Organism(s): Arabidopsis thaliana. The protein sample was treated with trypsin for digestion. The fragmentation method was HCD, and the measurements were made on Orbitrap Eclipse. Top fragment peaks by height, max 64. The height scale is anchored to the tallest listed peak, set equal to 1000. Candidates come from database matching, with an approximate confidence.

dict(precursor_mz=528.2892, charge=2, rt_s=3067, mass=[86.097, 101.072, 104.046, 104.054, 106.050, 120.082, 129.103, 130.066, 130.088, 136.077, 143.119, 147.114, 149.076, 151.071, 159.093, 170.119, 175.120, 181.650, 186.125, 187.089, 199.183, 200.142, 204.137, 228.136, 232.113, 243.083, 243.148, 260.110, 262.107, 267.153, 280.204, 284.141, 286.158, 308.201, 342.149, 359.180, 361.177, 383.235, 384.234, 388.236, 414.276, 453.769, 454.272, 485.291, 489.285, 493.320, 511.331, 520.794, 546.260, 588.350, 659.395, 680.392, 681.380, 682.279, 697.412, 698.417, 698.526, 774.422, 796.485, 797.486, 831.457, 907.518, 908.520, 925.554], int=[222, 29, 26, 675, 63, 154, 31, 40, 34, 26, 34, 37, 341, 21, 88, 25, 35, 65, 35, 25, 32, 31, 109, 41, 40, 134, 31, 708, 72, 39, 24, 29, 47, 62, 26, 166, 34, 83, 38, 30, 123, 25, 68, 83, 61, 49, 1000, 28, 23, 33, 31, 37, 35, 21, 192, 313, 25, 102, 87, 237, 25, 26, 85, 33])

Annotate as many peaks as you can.
y_1 +K (147.114), y_2 +G (204.137), y_4 +PI (414.276), y_5 +P (511.331), y_6 +W (697.412), y_7 +V (796.485), b_2 +MQ (260.110), b_3 +V (359.180), y_1-H2O (129.103), y_1-NH3 (130.088), y_2-H2O (186.125), y_8-NH3 (907.518), b_2-NH3 (243.083), b_3-NH3 (342.149), a_2 (232.113), int QV-CO (200.142), int QV (228.136), int WP (284.141), int VW (286.158), int PPI (308.201), L/I immonium (86.097), Q immonium (101.072), M immonium (104.054), W immonium (159.093)

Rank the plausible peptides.
MQVWPPIGK [confident]

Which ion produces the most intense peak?
For m/z 511.331, the assignment is y_5: the last 5 residues (PPIGK), charge 1+.

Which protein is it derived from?
Ribulose bisphosphate carboxylase small subunit 1A, chloroplastic (RBCS-1A, P10795), residues 56 to 64 (not unique: other genes encoding it, 1).

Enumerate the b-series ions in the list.
b2 and b3.